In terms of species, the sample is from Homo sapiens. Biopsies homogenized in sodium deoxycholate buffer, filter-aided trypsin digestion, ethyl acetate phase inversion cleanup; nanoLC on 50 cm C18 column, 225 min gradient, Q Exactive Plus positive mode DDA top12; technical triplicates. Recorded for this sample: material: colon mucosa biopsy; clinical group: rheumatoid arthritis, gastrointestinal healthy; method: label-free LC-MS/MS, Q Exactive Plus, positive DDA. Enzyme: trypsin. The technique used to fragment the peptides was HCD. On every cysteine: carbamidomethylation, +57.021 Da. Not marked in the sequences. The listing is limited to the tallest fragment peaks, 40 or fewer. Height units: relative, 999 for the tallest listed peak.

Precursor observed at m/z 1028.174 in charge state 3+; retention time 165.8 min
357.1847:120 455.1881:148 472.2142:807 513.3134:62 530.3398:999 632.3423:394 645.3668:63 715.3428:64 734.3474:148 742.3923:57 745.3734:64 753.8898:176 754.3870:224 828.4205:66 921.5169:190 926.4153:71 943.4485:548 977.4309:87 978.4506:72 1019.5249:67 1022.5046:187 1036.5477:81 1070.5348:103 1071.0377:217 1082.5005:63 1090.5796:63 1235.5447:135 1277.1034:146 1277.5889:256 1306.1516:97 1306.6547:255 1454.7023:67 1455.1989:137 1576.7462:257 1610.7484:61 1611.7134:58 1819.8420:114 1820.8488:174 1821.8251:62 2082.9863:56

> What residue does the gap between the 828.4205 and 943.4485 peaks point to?
Subtraction gives 115.0280, which matches the residue mass of aspartate (D) (115.0269).

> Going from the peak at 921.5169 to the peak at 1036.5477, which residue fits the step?
gap=115.0308; residue=aspartate (D); residue mass=115.0269

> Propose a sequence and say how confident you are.
RAEDGSVIDYELIDQDARDLYDAGVKR (confidence 0.99)

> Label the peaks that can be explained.
ion	m/z
y5+	530.3398
y6+	645.3668
y8+	921.5169
y9+	1036.5477
y11++	632.3423
y13++	753.8898
y18++	1070.5348
y23++	1306.1516
b3+	357.1847
b4+	472.2142
b7+	715.3428
b8+	828.4205
b9+	943.4485
b11+	1235.5447
b14+	1576.7462
b16+	1819.8420
b26++	1454.7023
y5-NH3+	513.3134
y9-NH3+	1019.5249
y13-NH3++	745.3734
y26-NH3++	1455.1989
b4-NH3+	455.1881
b9-NH3+	926.4153
precursor-NH3+++	1022.5046
y13++ isotope	754.3870
y18++ isotope	1071.0377
y23++ isotope	1306.6547
b16+ isotope	1820.8488

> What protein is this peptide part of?
Annexin A2 (ANXA2, P07355), residues 179 to 205.

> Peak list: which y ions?
y5, y6, y8, y9, y11, y13, y18 and y23.